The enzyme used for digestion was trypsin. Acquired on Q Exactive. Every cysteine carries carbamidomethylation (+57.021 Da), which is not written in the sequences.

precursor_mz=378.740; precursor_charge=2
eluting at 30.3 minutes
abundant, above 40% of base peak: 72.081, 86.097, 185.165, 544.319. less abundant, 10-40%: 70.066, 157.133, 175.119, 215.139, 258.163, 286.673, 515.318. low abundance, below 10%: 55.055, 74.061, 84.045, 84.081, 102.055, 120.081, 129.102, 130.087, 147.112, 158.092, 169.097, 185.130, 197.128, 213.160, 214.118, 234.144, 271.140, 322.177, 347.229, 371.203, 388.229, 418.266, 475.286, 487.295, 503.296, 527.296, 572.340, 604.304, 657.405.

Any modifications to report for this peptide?
Nope.

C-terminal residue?
R, that is, arginine.

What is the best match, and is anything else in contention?
VIGVNVR - 95%

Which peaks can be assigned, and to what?
175.119 -> y1+ | 388.229 -> y3+ | 487.295 -> y4+ | 544.319 -> y5+ | 657.405 -> y6+ | 213.160 -> b2+ | 158.092 -> y1-NH3+ | 371.203 -> y3-NH3+ | 527.296 -> y5-NH3+ | 185.165 -> a2+ | 214.118 -> int VN | 271.140 -> int GVN | 72.081 -> immonium V | 86.097 -> immonium L/I

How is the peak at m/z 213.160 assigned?
Ion b2+ is the peak at m/z 213.160: the first 2 residues (VI), charge 1+.

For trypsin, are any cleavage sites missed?
No.

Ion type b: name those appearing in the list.
b2.